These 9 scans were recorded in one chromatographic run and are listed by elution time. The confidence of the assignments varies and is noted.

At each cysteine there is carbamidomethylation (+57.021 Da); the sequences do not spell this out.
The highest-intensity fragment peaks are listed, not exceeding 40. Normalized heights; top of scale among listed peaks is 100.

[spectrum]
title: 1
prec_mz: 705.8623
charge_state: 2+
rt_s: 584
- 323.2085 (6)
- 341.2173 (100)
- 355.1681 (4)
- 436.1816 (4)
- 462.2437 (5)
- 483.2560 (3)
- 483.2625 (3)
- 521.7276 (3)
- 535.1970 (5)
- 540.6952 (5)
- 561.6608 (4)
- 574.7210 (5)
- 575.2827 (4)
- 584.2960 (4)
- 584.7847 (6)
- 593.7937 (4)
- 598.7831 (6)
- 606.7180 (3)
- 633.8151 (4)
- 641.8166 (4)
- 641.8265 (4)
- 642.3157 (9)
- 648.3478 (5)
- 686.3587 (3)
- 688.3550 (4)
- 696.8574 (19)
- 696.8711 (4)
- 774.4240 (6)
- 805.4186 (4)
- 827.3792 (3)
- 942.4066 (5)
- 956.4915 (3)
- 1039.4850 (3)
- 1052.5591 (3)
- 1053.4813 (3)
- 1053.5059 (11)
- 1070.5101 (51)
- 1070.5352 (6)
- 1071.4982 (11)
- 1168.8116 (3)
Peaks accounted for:
341.2173 → y3+
1070.5101 → b9+
696.8574 → precursor-H2O++
323.2085 → y3-H2O+
575.2827 → b10-H2O++
641.8166 → y11++
483.2560 → b4+
1053.4813 → b9-NH3+
Candidate peptides:
1. KPQENTEKDPPK, probable
Mods: none
Intensity explained: 56%
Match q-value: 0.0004
Neutral mass: 1409.710 Da
Order not fixed by the main ion series: P2-E4, N5-D9, P10-K12

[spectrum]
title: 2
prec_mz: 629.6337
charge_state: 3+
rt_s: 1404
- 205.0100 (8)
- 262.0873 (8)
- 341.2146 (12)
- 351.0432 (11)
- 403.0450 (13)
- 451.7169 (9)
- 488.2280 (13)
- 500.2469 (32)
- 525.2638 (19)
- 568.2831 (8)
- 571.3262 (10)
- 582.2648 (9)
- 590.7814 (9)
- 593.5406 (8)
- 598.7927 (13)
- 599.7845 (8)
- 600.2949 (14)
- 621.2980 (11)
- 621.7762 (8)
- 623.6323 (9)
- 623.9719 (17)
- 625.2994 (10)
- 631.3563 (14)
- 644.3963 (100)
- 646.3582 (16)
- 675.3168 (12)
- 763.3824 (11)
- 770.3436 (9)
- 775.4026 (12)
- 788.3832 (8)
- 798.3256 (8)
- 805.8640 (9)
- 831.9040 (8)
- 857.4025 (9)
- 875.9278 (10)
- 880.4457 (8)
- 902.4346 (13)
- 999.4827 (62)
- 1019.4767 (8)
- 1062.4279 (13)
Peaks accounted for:
525.2638 → y9++
623.9719 → precursor-H2O+++ isotope
646.3582 → y6+
488.2280 → b8++
775.4026 → y7+
625.2994 → y11++
623.6323 → precursor-H2O+++
831.9040 → y14++
Candidate peptides:
1. HSLHYAEHHEMPSALK, probable
Mods: none
Intensity explained: 18%
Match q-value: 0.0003
Neutral mass: 1885.879 Da
Order not fixed by the main ion series: H1-S2, L3-Y5, A6-E7, M11-K16

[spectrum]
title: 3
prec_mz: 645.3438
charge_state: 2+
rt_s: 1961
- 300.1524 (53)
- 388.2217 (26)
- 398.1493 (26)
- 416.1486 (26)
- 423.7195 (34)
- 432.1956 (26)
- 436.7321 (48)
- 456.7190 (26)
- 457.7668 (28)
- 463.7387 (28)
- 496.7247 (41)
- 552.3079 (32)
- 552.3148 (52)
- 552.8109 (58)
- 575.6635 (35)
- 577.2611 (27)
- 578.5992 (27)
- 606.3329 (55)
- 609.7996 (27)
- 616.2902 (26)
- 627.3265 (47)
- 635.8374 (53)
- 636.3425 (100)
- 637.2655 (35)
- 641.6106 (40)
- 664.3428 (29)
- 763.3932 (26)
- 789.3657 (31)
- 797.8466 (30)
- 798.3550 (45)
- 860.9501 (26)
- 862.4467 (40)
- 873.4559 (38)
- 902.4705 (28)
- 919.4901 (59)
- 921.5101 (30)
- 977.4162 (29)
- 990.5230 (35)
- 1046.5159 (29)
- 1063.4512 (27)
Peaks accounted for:
636.3425 → precursor-H2O++
919.4901 → y8+
300.1524 → b3+
990.5230 → y9+
552.3079 → y10++
1046.5159 → b10+
902.4705 → y8-NH3+
Candidate peptides:
1. GELAQM[Oxidation]TSIVPK, favoured
2. GEIAQM[Oxidation]TSIVPK, outside chance
These differ only by I and L, which have the same mass.
Neutral mass: 1288.673 Da

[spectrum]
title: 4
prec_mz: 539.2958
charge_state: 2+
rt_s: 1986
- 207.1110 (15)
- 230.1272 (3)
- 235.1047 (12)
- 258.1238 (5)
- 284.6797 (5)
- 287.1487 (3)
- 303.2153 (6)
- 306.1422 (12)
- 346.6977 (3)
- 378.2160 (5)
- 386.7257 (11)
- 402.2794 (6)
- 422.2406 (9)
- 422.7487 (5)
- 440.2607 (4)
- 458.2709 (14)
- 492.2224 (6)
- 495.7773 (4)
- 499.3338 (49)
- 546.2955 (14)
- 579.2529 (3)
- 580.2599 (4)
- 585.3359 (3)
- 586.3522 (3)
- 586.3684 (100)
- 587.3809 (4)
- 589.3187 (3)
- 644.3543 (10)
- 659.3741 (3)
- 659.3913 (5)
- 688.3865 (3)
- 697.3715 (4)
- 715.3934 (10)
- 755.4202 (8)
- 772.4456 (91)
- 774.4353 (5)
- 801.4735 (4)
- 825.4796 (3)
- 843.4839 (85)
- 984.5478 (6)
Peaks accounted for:
586.3684 → y5+
772.4456 → y6+
843.4839 → y7+
499.3338 → y4+
207.1110 → a2+
235.1047 → b2+
306.1422 → b3+
386.7257 → y6++
422.2406 → y7++
755.4202 → y6-NH3+
492.2224 → b4+
303.2153 → y2+
402.2794 → y3+
258.1238 → int AW
378.2160 → y6-NH3++
284.6797 → y5-H2O++
495.7773 → y8++
440.2607 → int SPVR
230.1272 → int AW-CO
579.2529 → b5+
825.4796 → y7-H2O+
Candidate peptides:
1. SFAWSPVRK, secure
Mods: none
Intensity explained: 81%
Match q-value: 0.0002
Neutral mass: 1076.577 Da
Order not fixed by the main ion series: R8-K9

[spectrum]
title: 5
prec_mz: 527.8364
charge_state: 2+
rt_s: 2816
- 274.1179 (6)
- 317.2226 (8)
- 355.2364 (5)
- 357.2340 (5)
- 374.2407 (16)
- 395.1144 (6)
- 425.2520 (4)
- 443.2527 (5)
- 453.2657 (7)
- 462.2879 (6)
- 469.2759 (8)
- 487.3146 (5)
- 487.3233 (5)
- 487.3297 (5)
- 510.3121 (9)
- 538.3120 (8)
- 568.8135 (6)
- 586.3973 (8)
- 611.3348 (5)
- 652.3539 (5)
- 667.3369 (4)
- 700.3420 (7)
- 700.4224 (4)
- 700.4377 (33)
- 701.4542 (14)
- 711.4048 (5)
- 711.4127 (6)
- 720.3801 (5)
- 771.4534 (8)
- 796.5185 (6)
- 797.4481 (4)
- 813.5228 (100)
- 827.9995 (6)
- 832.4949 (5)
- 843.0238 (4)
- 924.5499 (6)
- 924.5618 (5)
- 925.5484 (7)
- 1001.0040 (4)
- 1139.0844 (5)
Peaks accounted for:
813.5228 → y8+
700.4377 → y7+
374.2407 → y4+
317.2226 → y3+
586.3973 → y6+
469.2759 → b4+
925.5484 → y9-NH3+ isotope
924.5499 → y9-NH3+
355.2364 → b3+
487.3233 → y5+
Candidate peptides:
1. LQINVIGGLK, secure
Mods: none
Intensity explained: 53%
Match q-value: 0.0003
Neutral mass: 1053.658 Da
Order not fixed by the main ion series: L1-Q2, G8-K10

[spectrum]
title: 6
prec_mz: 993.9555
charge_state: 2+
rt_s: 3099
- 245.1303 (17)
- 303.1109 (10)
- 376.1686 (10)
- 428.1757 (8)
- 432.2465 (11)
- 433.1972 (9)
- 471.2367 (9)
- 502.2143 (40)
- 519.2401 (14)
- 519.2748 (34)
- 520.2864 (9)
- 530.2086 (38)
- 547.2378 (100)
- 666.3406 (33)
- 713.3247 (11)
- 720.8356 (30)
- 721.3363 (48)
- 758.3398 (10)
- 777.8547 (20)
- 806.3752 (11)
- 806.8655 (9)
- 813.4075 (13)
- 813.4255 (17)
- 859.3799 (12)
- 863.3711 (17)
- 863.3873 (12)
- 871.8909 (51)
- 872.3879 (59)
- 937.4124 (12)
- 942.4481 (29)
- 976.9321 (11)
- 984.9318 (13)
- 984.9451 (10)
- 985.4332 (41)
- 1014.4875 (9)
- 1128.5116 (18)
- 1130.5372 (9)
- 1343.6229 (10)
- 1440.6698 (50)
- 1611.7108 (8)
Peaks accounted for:
547.2378 → b5+
872.3879 → y16++ isotope
871.8909 → y16++
1440.6698 → y13+
721.3363 → y13++ isotope
985.4332 → precursor-NH3++
530.2086 → b5-NH3+
519.2748 → y5+
666.3406 → y6+
720.8356 → y13++
942.4481 → y8+
777.8547 → y14++
1128.5116 → y10+
863.3711 → y16-NH3++
245.1303 → b2+
519.2401 → a5+
813.4075 → y7+
859.3799 → b8+
937.4124 → y17++
806.3752 → y15++
432.2465 → y4+
758.3398 → b7+
303.1109 → int MGN
984.9451 → precursor-H2O++
1343.6229 → y12+
376.1686 → b3+
433.1972 → b4+
428.1757 → int PNTD
1611.7108 → y15+
Candidate peptides:
1. IMMGNPNTDAEFFSGDLK, secure
Mods: none
Intensity explained: 83%
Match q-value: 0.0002
Neutral mass: 1985.896 Da
Order not fixed by the main ion series: D9-A10, G15-K18

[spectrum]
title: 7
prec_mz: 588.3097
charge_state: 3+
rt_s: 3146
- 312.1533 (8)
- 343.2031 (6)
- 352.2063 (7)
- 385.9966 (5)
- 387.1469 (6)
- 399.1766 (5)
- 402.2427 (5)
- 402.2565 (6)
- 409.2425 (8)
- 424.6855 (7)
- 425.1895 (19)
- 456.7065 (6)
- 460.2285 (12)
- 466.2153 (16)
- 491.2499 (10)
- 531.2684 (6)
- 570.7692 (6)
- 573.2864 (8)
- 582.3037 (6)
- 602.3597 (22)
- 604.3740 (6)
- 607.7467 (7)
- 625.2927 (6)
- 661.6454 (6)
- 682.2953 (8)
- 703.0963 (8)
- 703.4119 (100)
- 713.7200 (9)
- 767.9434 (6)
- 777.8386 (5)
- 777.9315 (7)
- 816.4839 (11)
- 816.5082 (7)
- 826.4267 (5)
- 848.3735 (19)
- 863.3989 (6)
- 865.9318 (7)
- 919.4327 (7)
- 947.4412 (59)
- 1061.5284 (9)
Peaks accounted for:
703.4119 → y6+
947.4412 → b8+
602.3597 → y5+
848.3735 → b7+
816.4839 → y7+
424.6855 → b7++
919.4327 → a8+
352.2063 → y6++
343.2031 → y6-H2O++
582.3037 → precursor-H2O+++
399.1766 → int FHN
402.2427 → y3+
Candidate peptides:
1. SFFHNTNVITSLINR, probable
Mods: none
Intensity explained: 54%
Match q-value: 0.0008
Neutral mass: 1761.907 Da
Order not fixed by the main ion series: S1-N7, S11-L12, I13-R15

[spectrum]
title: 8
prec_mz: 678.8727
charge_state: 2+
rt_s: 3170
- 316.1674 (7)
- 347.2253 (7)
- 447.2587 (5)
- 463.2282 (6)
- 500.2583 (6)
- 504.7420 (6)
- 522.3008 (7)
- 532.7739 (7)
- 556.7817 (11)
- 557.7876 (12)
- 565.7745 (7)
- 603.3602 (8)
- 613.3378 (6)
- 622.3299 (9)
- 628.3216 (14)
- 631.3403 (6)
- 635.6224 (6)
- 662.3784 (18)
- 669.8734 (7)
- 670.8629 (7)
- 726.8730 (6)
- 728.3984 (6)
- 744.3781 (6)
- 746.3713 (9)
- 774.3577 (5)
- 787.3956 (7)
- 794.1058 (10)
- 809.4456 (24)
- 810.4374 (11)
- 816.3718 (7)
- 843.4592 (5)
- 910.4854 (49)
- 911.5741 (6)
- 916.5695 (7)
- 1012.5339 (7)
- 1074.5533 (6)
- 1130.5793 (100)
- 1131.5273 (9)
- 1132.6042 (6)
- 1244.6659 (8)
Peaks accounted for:
1130.5793 → y10+
910.4854 → y8+
809.4456 → y7+
662.3784 → y6+
556.7817 → y10-H2O++
622.3299 → y11++
669.8734 → precursor-H2O++
347.2253 → y3+
613.3378 → y11-H2O++
447.2587 → b4+
Candidate peptides:
1. LLGYTFSDLTVK, secure
Mods: none
Intensity explained: 52%
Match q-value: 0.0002
Neutral mass: 1355.731 Da
Order not fixed by the main ion series: G3-Y4, S7-L9, T10-K12

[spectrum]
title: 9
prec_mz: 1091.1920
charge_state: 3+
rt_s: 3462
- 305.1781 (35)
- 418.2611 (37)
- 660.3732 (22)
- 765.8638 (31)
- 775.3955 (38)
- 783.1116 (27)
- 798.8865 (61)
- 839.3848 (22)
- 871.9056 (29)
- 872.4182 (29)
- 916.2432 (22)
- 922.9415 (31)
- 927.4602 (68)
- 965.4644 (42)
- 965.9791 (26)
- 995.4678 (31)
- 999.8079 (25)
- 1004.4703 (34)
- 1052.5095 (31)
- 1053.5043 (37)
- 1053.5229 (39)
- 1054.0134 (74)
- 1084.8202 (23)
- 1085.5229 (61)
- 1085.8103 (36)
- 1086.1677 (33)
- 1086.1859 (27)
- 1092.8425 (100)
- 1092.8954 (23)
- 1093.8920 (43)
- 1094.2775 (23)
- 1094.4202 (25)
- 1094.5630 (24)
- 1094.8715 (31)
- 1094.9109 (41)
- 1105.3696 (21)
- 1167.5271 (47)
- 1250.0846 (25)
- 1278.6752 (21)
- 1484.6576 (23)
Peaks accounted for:
1054.0134 → b19++ isotope
1085.5229 → precursor-NH3+++
965.4644 → y17++
775.3955 → y7+
418.2611 → y4+
1053.5043 → b19++
305.1781 → y3+
995.4678 → b18-NH3++
871.9056 → b16++
872.4182 → b7+
660.3732 → y6+
Candidate peptides:
1. NYPFNVHVAGDQPGVFTYVDFEDNQIGTK, probable
Mods: none
Intensity explained: 31%
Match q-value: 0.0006
Neutral mass: 3270.554 Da
Order not fixed by the main ion series: N1-H7, V8-Q12, P13-F16, T17-V19, D20-E22, N24-Q25, G27-K29

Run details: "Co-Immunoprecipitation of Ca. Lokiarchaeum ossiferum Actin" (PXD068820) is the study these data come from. Material from Candidatus Lokiarchaeum ossiferum was analysed. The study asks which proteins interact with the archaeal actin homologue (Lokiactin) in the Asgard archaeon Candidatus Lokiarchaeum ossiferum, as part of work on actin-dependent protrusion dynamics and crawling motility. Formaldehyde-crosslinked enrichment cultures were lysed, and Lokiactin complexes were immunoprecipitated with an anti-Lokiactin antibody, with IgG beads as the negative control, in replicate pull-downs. Protease: trypsin. The mass spectrometer used for acquisition was timsTOF HT.